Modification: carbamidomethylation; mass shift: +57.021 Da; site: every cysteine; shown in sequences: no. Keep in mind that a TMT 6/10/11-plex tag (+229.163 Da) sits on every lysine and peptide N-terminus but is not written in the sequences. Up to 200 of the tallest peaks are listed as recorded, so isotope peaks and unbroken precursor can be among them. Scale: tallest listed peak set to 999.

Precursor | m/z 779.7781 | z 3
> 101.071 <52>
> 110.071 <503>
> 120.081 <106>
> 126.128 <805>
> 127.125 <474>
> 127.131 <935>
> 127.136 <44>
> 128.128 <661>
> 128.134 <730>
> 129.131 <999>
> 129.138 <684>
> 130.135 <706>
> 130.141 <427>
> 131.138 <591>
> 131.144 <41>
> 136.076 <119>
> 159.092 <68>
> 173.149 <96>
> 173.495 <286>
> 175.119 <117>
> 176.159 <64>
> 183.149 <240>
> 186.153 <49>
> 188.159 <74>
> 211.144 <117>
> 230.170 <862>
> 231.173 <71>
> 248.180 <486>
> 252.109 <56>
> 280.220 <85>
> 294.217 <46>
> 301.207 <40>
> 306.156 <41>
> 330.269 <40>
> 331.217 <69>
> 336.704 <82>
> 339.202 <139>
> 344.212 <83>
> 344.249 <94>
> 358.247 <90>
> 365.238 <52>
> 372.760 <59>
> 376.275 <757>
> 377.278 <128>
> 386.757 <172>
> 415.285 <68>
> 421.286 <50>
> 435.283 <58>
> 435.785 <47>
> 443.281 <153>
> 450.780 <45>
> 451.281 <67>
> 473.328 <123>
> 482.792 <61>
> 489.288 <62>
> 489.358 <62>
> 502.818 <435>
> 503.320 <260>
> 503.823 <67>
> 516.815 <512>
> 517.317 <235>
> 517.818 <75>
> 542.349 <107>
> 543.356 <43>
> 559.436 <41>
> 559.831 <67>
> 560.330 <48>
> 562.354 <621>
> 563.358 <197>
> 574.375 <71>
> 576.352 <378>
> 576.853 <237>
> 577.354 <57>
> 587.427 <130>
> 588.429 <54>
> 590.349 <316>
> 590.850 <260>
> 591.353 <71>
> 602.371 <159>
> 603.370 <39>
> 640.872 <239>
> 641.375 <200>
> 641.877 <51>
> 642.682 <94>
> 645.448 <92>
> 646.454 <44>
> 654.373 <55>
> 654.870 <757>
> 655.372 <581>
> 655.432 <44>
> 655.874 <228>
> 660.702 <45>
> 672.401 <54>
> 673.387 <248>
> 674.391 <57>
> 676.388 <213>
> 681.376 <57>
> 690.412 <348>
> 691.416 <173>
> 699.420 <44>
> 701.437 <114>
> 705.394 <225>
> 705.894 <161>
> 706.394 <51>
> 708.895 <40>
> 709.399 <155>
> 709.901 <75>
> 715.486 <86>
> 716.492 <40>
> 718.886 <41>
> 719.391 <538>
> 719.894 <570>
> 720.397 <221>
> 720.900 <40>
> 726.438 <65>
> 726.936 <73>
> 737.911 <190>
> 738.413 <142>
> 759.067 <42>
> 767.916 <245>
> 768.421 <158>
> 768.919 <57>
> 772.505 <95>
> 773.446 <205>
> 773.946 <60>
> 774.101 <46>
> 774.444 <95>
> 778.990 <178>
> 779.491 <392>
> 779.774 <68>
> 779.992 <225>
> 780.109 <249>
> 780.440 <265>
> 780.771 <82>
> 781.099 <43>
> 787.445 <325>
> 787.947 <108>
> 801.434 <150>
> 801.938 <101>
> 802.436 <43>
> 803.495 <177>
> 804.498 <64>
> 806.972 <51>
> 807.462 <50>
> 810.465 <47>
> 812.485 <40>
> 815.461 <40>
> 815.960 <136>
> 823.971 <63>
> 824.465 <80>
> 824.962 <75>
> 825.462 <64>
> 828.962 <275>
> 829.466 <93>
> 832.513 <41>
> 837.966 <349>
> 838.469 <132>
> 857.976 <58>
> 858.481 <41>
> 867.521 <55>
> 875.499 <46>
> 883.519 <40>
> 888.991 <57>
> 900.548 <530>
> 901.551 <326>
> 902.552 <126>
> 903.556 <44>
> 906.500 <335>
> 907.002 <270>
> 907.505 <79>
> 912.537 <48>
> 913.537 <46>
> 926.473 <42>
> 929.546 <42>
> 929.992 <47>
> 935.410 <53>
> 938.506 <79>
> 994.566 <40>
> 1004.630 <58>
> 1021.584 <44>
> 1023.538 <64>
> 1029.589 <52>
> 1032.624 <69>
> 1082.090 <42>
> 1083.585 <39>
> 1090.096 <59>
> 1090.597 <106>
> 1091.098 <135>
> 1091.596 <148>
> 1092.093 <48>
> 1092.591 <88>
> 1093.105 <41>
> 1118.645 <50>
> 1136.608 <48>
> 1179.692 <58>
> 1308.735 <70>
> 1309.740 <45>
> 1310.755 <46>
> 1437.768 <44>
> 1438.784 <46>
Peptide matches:
#1 KQGPYFEEPLQWK (almost certain, 99%)
Modifications: only the fixed ones
Elemental formula: C103[13C]12H172N21[15N]3O27
Calculated monoisotopic mass: 2336.3137 Da
Explained intensity: 57%
Backbone bonds with an ion: 12 of 12
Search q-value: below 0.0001
Protein match: Myomesin-3 (MYOM3, A0A4X1VZ22)
Position in protein: 1277-1289
Taxon: Sus scrofa
Neutral mass: 2336.312 Da
Residues whose order the peaks leave open: none
Peak assignments: reporter 129.13; reporter 127.13; cleaved tag 230.17; reporter 126.13; y1 376.28; b7²⁺ 654.87; reporter 128.13; reporter 130.14; reporter 129.14; reporter 128.13; y2 562.35; reporter 131.14; b7²⁺+i 655.37; b8²⁺+i 719.89; b8²⁺ 719.39; y5 900.55; b5²⁺ 516.82; reporter 127.13; reporter 130.14; y3 690.41; y5+i 901.55; b6²⁺ 590.35; b6²⁺+i 590.85; y3-NH3 673.39; b9²⁺ 767.92; b5²⁺+i 517.32; b7²⁺+2i 655.87; b8²⁺+2i 720.40; y2+i 563.36; y4 803.50; y3+i 691.42; b3²⁺ 386.76; b9²⁺+i 768.42; internal PLQ 339.20; b1 587.43; y1+i 377.28; y5+2i 902.55; imm Y 136.08; imm F 120.08; b3 772.51; b2²⁺ 358.25; b2 715.49; b10²⁺ 824.47; b10²⁺+i 824.96; b5²⁺+2i 517.82; b6²⁺+2i 591.35; cleaved tag+i 231.17; b7 1308.74; b5 1032.62; imm W 159.09; prec³⁺ 779.77; y4+i 804.50; b10²⁺+2i 825.46; a5 1004.63; b6 1179.69; b4²⁺ 435.28; b9²⁺+2i 768.92; y3-NH3+i 674.39; b1+i 588.43; y3-H2O 672.40; y6 1029.59; imm Q 101.07; b4²⁺+i 435.79; prec-NH3³⁺ 774.10; b1²⁺ 294.22; y5²⁺ 450.78; b7+i 1309.74; b8 1437.77; reporter 127.14; y5+3i 903.56; reporter 131.14; a1 559.44; b10-H2O²⁺ 815.46; y5-NH3 883.52; b8²⁺+3i 720.90; b2+i 716.49

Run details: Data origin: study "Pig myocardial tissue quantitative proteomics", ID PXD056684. The biological material was derived from Sus scrofa domesticus. Conditions of this sample: strain: Large White; material: myocardial tissue. Digested with trypsin. Fragment spectra were generated by HCD and measured on Orbitrap Fusion.